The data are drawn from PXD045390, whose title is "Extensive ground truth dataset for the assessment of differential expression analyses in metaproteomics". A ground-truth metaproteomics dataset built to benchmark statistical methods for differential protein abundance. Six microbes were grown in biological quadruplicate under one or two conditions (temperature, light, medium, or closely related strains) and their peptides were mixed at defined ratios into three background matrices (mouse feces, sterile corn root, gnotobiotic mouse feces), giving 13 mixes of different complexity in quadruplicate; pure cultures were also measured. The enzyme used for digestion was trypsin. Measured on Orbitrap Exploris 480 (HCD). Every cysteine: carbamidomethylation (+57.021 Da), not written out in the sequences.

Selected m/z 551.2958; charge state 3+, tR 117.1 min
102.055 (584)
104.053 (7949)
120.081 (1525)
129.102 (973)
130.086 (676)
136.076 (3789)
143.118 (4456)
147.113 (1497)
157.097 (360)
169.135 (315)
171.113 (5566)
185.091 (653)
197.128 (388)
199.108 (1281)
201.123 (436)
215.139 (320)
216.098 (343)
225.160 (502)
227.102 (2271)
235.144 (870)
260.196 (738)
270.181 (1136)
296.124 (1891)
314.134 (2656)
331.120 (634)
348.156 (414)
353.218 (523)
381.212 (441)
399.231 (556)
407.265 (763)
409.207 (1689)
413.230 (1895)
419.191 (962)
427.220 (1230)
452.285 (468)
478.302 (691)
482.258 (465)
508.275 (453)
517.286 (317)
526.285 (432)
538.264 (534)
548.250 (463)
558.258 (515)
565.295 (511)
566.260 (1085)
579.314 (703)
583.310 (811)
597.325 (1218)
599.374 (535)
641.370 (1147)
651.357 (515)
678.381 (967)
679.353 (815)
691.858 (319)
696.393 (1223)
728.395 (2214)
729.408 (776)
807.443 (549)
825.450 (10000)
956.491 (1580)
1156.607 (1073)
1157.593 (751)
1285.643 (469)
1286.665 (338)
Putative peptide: AVVPESIMPSYAFLK (confidence 99%)
Chemical formula: C78H122N16O21S
Error: -2.1 ppm
Matched intensity: 83%
Bond coverage: 13 of 14
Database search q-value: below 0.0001
Observed mass: 1650.866 Da
Order not fixed by the main ion series: A1-V2
Ions assigned: y7 at 825.45, imm M at 104.05, b2 at 171.11, a2 at 143.12, imm Y at 136.08, int PES at 314.13, int PE at 227.10, y6 at 728.40, y7^2 at 413.23, int PES-18 at 296.12, y8 at 956.49, imm F at 120.08, y1 at 147.11, int PE-28 at 199.11, int PESI at 427.22, b7 at 696.39, y5 at 641.37, b3 at 270.18, int PSYAF at 566.26, y10 at 1156.61, y1-18 at 129.10, b7-18 at 678.38, int PSYA at 419.19, b6 at 583.31, y3 at 407.27, y2 at 260.20, y4 at 478.30, y1-17 at 130.09, int PS at 185.09, imm E at 102.06, y7-18 at 807.44, int PESIM at 558.26, b6-18 at 565.30, y11 at 1285.64, int SI at 201.12, y9-18^2 at 526.29, int PSY at 348.16, int VP at 197.13, int PS-28 at 157.10, y12^2 at 691.86, int VP-28 at 169.14